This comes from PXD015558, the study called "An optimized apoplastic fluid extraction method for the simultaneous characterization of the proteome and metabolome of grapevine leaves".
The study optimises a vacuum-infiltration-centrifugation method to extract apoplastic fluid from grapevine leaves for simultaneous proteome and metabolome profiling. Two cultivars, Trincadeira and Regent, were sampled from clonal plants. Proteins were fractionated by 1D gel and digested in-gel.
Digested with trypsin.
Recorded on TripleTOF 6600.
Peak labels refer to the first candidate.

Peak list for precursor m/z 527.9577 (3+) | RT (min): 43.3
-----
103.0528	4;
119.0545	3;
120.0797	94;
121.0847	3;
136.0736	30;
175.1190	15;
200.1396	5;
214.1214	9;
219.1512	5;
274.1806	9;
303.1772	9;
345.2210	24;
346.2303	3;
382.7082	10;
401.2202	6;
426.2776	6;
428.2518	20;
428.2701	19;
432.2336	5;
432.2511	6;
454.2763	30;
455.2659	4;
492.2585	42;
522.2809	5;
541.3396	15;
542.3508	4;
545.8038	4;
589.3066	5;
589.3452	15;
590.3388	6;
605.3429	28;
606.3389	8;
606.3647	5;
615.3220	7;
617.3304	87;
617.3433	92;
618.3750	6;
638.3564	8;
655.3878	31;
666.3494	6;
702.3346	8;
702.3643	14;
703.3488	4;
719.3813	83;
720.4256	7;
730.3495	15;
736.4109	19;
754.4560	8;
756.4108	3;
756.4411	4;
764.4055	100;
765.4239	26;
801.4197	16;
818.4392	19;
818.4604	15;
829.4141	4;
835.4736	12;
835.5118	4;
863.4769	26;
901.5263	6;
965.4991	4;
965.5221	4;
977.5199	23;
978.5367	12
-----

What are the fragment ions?
- y1, 175.1190
- y3, 345.2210
- y4, 492.2585
- y5, 605.3429
- y5++, 303.1772
- y6, 719.3813
- y7, 818.4604
- y8, 965.5221
- b4, 454.2763
- b5, 617.3433
- b6, 764.4055
- b6++, 382.7082
- b7, 863.4769
- b8, 977.5199
- b9++, 545.8038
- y5-CH4SO, 541.3396
- y6-CH4SO, 655.3878
- y6-NH3, 702.3643
- y7-CH4SO, 754.4560
- y7-NH3, 801.4197
- y7-NH3++, 401.2202
- y8-CH4SO, 901.5263
- a4, 426.2776
- a5, 589.3452
- a6, 736.4109
- a7, 835.4736
- prec-NH3+++, 522.2809
- VN internal, 214.1214
- imm. F, 120.0797
- imm. Y, 136.0736
- imm. F isotope, 121.0847
- y3 isotope, 346.2303
- y5-CH4SO isotope, 542.3508
- a5 isotope, 590.3388
- y5 isotope, 606.3389
- b8 isotope, 978.5367

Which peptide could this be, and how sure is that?
1. RPSLYFVNLM(ox)AVR - secure, 99%

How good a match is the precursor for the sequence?
With a calculated m/z of 527.9572, the error comes to +1.0 ppm.